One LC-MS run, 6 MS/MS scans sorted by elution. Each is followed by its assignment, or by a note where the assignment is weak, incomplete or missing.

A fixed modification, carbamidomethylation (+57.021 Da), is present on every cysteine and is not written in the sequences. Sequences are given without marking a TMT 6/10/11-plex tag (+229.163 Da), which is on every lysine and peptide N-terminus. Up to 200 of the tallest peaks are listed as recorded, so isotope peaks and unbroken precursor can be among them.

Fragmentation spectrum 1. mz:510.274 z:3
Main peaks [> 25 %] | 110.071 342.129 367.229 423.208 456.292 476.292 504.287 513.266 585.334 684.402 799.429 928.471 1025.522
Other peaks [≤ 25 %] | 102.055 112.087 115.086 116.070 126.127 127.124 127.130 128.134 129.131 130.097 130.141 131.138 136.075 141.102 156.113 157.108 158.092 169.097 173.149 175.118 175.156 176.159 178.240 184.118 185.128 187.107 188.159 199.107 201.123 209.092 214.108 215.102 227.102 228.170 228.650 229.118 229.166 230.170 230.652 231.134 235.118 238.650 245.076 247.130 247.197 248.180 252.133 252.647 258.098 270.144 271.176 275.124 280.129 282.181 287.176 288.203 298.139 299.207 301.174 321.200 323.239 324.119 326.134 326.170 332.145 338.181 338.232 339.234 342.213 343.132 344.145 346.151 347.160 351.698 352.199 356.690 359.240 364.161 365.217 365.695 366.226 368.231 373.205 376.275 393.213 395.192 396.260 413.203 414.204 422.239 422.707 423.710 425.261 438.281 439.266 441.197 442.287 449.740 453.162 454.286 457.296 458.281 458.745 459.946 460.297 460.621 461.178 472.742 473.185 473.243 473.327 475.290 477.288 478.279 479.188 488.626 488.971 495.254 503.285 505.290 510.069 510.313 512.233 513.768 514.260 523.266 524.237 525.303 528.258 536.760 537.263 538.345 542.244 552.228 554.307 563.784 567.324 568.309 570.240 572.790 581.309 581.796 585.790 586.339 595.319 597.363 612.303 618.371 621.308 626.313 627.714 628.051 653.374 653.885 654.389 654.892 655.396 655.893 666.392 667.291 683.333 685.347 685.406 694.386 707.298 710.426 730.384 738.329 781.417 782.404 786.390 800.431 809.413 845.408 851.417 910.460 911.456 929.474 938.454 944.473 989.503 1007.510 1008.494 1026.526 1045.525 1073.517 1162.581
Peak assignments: 175.12 is y1 +R; 288.20 is y2 +L; 359.24 is y3 +A; 456.29 is y4 +P; 228.65 is y4^2+; 585.33 is y5 +E; 684.40 is y6 +V; 799.43 is y7 +D; 928.47 is y8 +E; 1025.52 is y9 +P; 513.27 is y9^2+; 1162.58 is y10 +H; 581.80 is y10^2+; 367.23 is b1 +H; 184.12 is b1^2+; 504.29 is b2 +H; 252.65 is b2^2+; 301.17 is b3^2+ +P; 730.38 is b4 +E; 365.70 is b4^2+; 845.41 is b5 +D; 423.21 is b5^2+; 944.47 is b6 +V; 472.74 is b6^2+; 1073.52 is b7 +E; 537.26 is b7^2+; 585.79 is b8^2+ +P; 621.31 is b9^2+ +A; 157.11 is y1-H2O; 158.09 is y1-NH3; 271.18 is y2-NH3; 342.21 is y3-NH3; 438.28 is y4-H2O; 439.27 is y4-NH3; 567.32 is y5-H2O; 568.31 is y5-NH3; 666.39 is y6-H2O; 781.42 is y7-H2O; 782.40 is y7-NH3; 910.46 is y8-H2O; 1007.51 is y9-H2O; 1008.49 is y9-NH3; 572.79 is y10-H2O^2+; 356.69 is b4-H2O^2+; 528.26 is b7-H2O^2+; 612.30 is b9-H2O^2+; 339.23 is a1; 476.29 is a2; 1045.53 is a7; 141.10 is internal-PA-CO; 169.10 is internal-PA; 185.13 is internal-AL; 187.11 is internal-DV-CO; 199.11 is internal-PE-CO; 201.12 is internal-VE-CO; 209.09 is internal-PE-H2O; 215.10 is internal-DV; 227.10 is internal-PE; 229.12 is internal-VE; 235.12 is internal-HP; 245.08 is internal-ED; 280.13 is internal-EPA-H2O; 282.18 is internal-PAL; 298.14 is internal-EPA; 324.12 is internal-PED-H2O; 326.13 is internal-EDV-H2O; 326.17 is internal-VEP; 342.13 is internal-PED; 344.15 is internal-EDV; 346.15 is internal-HPE-H2O; 364.16 is internal-HPE; 441.20 is internal-PEDV; 473.19 is internal-EDVE; 479.19 is internal-HPED; 570.24 is internal-PEDVE; 667.29 is internal-PEDVEP; 102.06 is immonium E; 110.07 is immonium H; 112.09 is immonium R-NH3; 230.17 is whole tag; 126.13 is reporter; 127.12 is reporter; 127.13 is reporter; 128.13 is reporter; 129.13 is reporter; 130.14 is reporter; 131.14 is reporter; 343.13 is internal-PED isotope; 368.23 is b1 isotope; 423.71 is b5^2+ isotope; 457.30 is y4 isotope; 473.24 is b6^2+ isotope; 505.29 is b2 isotope; 513.77 is y9^2+ isotope; 586.34 is y5 isotope; 685.41 is y6 isotope; 800.43 is y7 isotope; 911.46 is y8-H2O isotope; 929.47 is y8 isotope; 1026.53 is y9 isotope
Putative IDs:
#1 HHPEDVEPALR - 99%
Protein match: Aldo-keto reductase family 1 member A1 (AKR1A1, A0ABI8A098); Species: Felis catus; Order not fixed by the main ion series: none

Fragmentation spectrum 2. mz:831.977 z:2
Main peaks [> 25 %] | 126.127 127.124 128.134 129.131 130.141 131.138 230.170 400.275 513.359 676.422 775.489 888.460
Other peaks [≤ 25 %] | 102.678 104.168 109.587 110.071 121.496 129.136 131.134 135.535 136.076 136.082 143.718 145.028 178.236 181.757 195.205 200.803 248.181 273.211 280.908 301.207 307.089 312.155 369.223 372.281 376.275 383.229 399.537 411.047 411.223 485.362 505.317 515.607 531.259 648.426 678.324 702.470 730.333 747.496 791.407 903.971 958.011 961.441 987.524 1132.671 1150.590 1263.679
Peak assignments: 376.28 is y1 +K; 505.32 is y2 +E; 791.41 is y5 +GND; 888.46 is y6 +P; 987.52 is y7 +V; 1150.59 is y8 +Y; 1263.68 is y9 +L; 301.21 is b1 +A; 400.28 is b2 +V; 513.36 is b3 +L; 676.42 is b4 +Y; 775.49 is b5 +V; 273.21 is a1; 372.28 is a2; 485.36 is a3; 648.43 is a4; 747.50 is a5; 136.08 is immonium Y; 230.17 is whole tag; 126.13 is reporter; 127.12 is reporter; 128.13 is reporter; 129.13 is reporter; 129.14 is reporter; 130.14 is reporter; 131.13 is reporter; 131.14 is reporter
Putative IDs:
#1 AVLYVPGNDEK - 99%
Protein match: Citramalyl-CoA lyase (CLYBL, A0ABI7WN51); Species: Felis catus; Order not fixed by the main ion series: G7-D9

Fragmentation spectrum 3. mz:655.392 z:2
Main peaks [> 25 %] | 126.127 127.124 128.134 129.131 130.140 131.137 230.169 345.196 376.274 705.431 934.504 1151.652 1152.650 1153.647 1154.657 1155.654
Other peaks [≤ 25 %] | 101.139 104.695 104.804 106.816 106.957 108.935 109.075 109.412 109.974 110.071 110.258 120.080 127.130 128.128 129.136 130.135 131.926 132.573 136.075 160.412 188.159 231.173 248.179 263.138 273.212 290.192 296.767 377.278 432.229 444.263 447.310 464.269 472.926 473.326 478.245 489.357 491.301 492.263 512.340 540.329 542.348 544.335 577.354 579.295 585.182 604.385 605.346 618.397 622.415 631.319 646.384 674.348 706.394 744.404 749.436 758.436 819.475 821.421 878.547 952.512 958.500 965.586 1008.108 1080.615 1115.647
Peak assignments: 376.27 is y1 +K; 491.30 is y2 +D; 604.39 is y3 +L; 705.43 is y4 +T; 965.59 is y6 +FI; 345.20 is b1 +D; 492.26 is b2 +F; 605.35 is b3 +I; 706.39 is b4 +T; 819.48 is b5 +L; 934.50 is b6 +D; 464.27 is a2; 577.35 is a3; 646.38 is p-H2O^2+; 120.08 is immonium F; 230.17 is whole tag; 126.13 is reporter; 127.12 is reporter; 127.13 is reporter; 128.13 is reporter; 128.13 is reporter; 129.13 is reporter; 129.14 is reporter; 130.14 is reporter; 130.14 is reporter; 131.14 is reporter; 231.17 is whole tag isotope; 377.28 is y1 isotope
Putative IDs:
#1 DFITLDK - 95%
Protein match: Torsin-1A-interacting protein 1 (TOR1AIP1, A0ABI7WCU7); Species: Felis catus; Order not fixed by the main ion series: none

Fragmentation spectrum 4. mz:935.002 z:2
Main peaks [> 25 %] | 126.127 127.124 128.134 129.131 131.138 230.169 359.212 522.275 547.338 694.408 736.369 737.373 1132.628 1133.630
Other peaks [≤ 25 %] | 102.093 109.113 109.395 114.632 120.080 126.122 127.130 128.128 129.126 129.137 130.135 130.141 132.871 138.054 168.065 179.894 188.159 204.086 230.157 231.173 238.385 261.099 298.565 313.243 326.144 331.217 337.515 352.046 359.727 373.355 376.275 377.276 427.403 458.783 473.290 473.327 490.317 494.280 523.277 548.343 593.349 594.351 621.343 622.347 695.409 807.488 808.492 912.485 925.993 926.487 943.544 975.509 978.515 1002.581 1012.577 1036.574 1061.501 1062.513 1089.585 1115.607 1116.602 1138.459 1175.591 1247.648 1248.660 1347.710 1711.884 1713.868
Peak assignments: none made
Putative IDs: unassigned

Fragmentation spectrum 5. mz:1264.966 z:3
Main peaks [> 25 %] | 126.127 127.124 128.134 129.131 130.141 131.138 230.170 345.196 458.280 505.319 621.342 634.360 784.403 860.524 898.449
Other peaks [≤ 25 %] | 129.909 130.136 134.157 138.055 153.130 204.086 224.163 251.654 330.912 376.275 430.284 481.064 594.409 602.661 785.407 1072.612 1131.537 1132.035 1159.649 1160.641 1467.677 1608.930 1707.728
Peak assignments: 376.28 is y1 +K; 505.32 is y2 +E; 634.36 is y3 +E; 860.52 is y5 +IL; 1072.61 is y7 +PD; 1159.65 is y8 +S; 345.20 is b1 +D; 458.28 is b2 +I; 621.34 is b3 +Y; 784.40 is b4 +Y; 898.45 is b5 +N; 430.28 is a2; 230.17 is whole tag; 126.13 is reporter; 127.12 is reporter; 128.13 is reporter; 129.13 is reporter; 130.14 is reporter; 130.14 is reporter; 131.14 is reporter; 785.41 is b4 isotope
Putative IDs:
#1 DIYYNNMEEVCGGEKPYLSPDILEEK - 90%
Protein match: GB1/RHD3-type G domain-containing protein (ATL3, A0ABI8AGF4); Species: Felis catus; Order not fixed by the main ion series: N6-L18, P20-D21

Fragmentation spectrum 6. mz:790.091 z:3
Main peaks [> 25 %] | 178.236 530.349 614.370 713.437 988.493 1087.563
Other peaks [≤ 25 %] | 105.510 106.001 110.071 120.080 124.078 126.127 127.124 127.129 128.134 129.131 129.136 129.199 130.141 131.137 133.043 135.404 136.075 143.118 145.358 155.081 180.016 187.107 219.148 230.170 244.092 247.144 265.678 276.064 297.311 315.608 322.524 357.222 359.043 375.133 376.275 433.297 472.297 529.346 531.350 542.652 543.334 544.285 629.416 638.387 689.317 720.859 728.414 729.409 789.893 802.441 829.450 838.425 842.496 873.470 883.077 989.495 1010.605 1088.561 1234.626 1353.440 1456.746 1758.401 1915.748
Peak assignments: 376.28 is y1 +K; 433.30 is y2 +G; 530.35 is y3 +P; 265.68 is y3^2+; 629.42 is y4 +V; 472.30 is b2 +EL; 543.33 is b3 +A; 614.37 is b4 +A; 713.44 is b5 +V; 873.47 is b6 +C; 988.49 is b7 +D; 1087.56 is b8 +V; 1234.63 is b9 +F; 155.08 is internal-PG; 219.15 is internal-VF-CO; 244.09 is internal-EN; 247.14 is internal-VF; 276.06 is internal-CD; 375.13 is internal-VCD; 120.08 is immonium F; 133.04 is immonium C(cam); 136.08 is immonium Y; 230.17 is whole tag; 126.13 is reporter; 127.12 is reporter; 127.13 is reporter; 128.13 is reporter; 129.13 is reporter; 129.14 is reporter; 130.14 is reporter; 131.14 is reporter; 531.35 is y3 isotope; 989.50 is b7 isotope; 1088.56 is b8 isotope
Putative IDs:
#1 ELAAVCDVFVENYVPGK - 99%
Protein match: Succinyl-CoA:glutarate-CoA transferase (SUGCT, A0ABI7XEL0); Species: Felis catus; Order not fixed by the main ion series: E1-L2, V10-Y13

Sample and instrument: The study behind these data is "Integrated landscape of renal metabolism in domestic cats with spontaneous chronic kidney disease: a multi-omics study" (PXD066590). Sampled organism(s): Felis catus. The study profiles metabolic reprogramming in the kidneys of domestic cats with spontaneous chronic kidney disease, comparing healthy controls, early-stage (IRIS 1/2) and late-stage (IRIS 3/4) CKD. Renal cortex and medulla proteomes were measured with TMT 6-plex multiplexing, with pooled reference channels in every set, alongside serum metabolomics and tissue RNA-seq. Enzymatic digestion was performed using trypsin. Instrument: Orbitrap Fusion Lumos.